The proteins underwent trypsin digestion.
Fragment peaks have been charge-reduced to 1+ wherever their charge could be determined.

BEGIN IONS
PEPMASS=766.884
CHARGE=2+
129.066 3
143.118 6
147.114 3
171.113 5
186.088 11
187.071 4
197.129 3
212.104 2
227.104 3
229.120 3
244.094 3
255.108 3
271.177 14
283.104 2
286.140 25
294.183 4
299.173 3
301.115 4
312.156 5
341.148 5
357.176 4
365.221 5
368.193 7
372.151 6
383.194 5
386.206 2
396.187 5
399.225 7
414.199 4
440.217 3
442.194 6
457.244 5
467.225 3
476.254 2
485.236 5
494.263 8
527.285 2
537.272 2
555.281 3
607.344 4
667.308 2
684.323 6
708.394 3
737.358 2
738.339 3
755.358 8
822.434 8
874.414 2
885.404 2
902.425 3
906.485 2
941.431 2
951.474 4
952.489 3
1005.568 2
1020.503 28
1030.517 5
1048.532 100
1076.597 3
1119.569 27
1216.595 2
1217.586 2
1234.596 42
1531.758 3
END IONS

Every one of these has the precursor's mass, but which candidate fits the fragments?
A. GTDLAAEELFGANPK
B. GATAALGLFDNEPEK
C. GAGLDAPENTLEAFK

C = GAGLDAPENTLEAFK. Number of matched b and y ions: 1 for A, 2 for B and 16 for C.

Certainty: 99%
Fragment annotation:
b2+ 129.07
int(GL-CO) 143.12
y1+ 147.11
int(GL) 171.11
b3+ 186.09
int(DA) 187.07
int(PE) 227.10
int(LD) 229.12
int(EN) 244.09
a4+ 271.18
int(GLD) 286.14
y2+ 294.18
b4+ 299.17
int(PEN) 341.15
int(AGLD) 357.18
y3+ 365.22
a5+ 386.21
b5-H2O+ 396.19
b5+ 414.20
int(PENT) 442.19
a6+ 457.24
b6-H2O+ 467.23
y4-H2O+ 476.25
b6+ 485.24
y4+ 494.26
int(PENTL) 555.28
y5+ 607.34
int(PENTLE) 684.32
y6+ 708.39
y7+ 822.43
y8+ 951.47
y9-H2O+ 1030.52
y9+ 1048.53
y10+ 1119.57
y11-H2O+ 1216.60
y11-NH3+ 1217.59
y11+ 1234.60